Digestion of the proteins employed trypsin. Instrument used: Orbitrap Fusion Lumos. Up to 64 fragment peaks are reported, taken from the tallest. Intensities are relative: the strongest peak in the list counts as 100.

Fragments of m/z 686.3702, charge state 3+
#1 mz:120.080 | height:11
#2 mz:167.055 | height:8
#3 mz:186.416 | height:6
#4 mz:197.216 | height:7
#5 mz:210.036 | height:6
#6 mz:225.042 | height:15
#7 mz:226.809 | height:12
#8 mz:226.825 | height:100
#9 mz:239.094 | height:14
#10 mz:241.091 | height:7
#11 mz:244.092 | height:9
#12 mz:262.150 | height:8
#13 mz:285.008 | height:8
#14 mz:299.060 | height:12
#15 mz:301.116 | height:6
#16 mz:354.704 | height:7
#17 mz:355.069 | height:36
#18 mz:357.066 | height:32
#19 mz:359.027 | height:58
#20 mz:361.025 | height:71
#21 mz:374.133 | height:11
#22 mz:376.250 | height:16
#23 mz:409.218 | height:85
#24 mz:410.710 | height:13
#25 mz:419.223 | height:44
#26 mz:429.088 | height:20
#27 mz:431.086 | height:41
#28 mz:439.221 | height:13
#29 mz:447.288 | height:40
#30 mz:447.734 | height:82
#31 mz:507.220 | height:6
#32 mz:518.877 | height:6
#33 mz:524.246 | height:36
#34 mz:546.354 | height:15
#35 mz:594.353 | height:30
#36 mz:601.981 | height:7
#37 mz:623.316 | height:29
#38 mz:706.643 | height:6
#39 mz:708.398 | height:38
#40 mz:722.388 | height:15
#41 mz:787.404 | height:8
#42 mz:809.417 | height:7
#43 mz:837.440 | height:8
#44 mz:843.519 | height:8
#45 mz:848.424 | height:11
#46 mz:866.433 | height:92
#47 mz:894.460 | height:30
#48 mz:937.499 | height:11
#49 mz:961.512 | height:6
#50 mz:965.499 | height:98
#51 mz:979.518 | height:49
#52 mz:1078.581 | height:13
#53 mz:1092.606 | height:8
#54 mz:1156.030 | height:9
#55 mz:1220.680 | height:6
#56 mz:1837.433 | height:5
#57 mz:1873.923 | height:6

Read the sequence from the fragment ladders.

For precursor m/z 686.3702 and charge 3+: neutral mass 2056.089 Da.

Beginning at water plus a proton (19.018), read the y ions from the C-terminus:
y2 262.150: +243.132 = a gap that may be R + S (this step gives no order)
y3 409.218: +147.068 = F
y4 524.246: +115.028 = perhaps D
y5 623.316: +99.070 = V
y6 722.388: +99.072 = V
y7 809.417: +87.029 = S
y8 866.433: +57.016 = G
y9 979.518: +113.085 = L/I
y10 1092.606: +113.088 = L/I
Remainder from the last y ion to MH+: 964.49 = residues left unassigned

Reading from the N-terminal end, the b series starts at a proton (1.007):
b1 376.250: +375.243 = A with the terminal +304.21
b2 447.288: +71.038 = A
b3 594.353: +147.065 = F
b4 708.398: +114.045 = N
b5 837.440: +129.042 = E
b6 894.460: +57.020 = G
b7 965.499: +71.039 = A
b8 1078.581: +113.082 = L/I

The steps fix [TMTpro]-AAFNEGALLGSVV[115.028 Da]F[243.132 Da], where a mass stands for residues that they leave open. Read L as L or I.

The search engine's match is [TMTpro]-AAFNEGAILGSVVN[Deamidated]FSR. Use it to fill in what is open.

Gap 115.028 -> N[Deamidated] (115.027)
Gap 243.132 -> SR (243.133)
Total: 2056.091 Da calculated, 2056.089 Da from the precursor.

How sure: confident
Ion assignments:
262.150,y2
409.218,y3
524.246,y4
623.316,y5
722.388,y6
809.417,y7
866.433,y8
979.518,y9
1092.606,y10
376.250,b1
447.288,b2
594.353,b3
708.398,b4
837.440,b5
894.460,b6
965.499,b7
1078.581,b8
507.220,y4-NH3
848.424,y8-H2O
961.512,y9-H2O
937.499,a7
244.092,internal NE
301.116,internal NEG
120.080,F immonium